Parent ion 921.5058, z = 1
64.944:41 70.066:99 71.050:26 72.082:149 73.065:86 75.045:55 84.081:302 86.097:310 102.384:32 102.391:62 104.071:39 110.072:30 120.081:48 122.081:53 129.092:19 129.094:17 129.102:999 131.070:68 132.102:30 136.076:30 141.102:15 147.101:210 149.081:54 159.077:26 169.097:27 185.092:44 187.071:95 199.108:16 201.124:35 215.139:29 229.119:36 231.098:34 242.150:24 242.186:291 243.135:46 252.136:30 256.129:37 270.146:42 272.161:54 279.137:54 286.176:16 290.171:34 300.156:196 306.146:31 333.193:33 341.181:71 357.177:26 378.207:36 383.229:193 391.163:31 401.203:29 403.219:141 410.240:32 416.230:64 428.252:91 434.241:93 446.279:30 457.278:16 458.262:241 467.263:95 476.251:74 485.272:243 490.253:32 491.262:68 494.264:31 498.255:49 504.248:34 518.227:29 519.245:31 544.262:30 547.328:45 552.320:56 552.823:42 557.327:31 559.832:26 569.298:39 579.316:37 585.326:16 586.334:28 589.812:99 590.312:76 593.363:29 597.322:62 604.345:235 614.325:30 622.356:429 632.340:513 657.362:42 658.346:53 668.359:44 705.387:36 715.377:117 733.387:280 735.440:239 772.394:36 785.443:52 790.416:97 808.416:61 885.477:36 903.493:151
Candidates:
#1 GEIKGFTGI (prob. 99%)
Molecular formula: C42H68N10O13 | Monoisotopic mass: 920.4967 Da | Precursor error: +1.9 ppm | Intensity explained: 45% | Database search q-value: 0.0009
What each peak is:
- y(1), 132.10
- y(3), 290.17
- y(5), 494.26
- y(6), 622.36
- y(7), 735.44
- b(2), 187.07
- b(3), 300.16
- b(4), 428.25
- b(5), 485.27
- b(6), 632.34
- b(7), 733.39
- b(8), 790.42
- y(5)-H2O, 476.25
- y(6)-H2O, 604.35
- b(4)-H2O, 410.24
- b(5)-H2O, 467.26
- b(6)-H2O, 614.33
- b(7)-H2O, 715.38
- b(8)-H2O, 772.39
- a(2), 159.08
- a(3), 272.16
- a(5), 457.28
- prec-H2O, 903.49
- int GFT, 306.15
- int KGF, 333.19
- int KGFT, 434.24
- int IKGF, 446.28
- imm. K-NH3, 84.08
- imm. L/I, 86.10
- imm. F, 120.08

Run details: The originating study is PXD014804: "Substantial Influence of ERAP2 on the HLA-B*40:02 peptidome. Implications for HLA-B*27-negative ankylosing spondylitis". Species of origin: Homo sapiens. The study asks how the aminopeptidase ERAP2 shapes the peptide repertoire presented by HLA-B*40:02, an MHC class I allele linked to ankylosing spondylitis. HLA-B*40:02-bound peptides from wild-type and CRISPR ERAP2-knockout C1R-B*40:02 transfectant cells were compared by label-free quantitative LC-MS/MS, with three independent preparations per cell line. Sample details: strain: HMy2.C1R transfected with HLA-B*40:02; material: B lymphoblastoid cells; extract: HLA class I-bound peptides (W6/32 immunoaffinity, acid elution). Peptides analyzed as is, no protease digest. Which instrument and fragmentation? Q Exactive and HCD.